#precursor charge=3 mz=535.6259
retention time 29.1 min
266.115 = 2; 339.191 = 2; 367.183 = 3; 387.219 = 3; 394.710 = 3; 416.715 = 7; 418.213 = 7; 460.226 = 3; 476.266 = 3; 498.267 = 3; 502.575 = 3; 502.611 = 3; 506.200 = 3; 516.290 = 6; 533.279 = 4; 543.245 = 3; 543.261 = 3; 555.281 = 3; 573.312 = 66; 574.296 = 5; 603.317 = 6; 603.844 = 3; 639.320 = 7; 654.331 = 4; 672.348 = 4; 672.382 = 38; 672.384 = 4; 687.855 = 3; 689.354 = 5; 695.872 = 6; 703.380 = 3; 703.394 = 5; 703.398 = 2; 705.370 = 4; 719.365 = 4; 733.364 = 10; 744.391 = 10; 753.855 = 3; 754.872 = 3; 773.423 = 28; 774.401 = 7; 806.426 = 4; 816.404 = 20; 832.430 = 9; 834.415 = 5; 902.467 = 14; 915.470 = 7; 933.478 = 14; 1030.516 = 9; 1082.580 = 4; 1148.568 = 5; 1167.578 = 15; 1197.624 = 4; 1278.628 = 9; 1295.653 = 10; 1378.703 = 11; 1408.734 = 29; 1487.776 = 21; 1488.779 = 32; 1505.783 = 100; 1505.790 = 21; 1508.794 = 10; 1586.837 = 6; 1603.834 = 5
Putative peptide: VPLQHGAETVGNRGGL, probability 99%
Elemental formula: C68H113N23O22; Matched intensity: 67%; Precursor neutral mass: 1603.856 Da; Order not fixed by the main ion series: G6-A7, N12-L16
Peaks accounted for:
y(8)++ 387.22
b(8)++ 416.72
y(5) 516.29
y(6) 573.31
y(13)-H2O++ 639.32
y(7) 672.38
y(14)-H2O++ 695.87
b(7) 703.39
y(15)-H2O++ 744.39
y(8) 773.42
b(8) 832.43
y(9) 902.47
b(9)-H2O 915.47
b(9) 933.48
y(11) 1030.52
y(12) 1167.58
y(13)-NH3 1278.63
y(13) 1295.65
y(14) 1408.73
y(15)-H2O 1487.78
y(15)-NH3 1488.78
y(15) 1505.78

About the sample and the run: Sample from Arabidopsis thaliana. Digestion: chymotrypsin.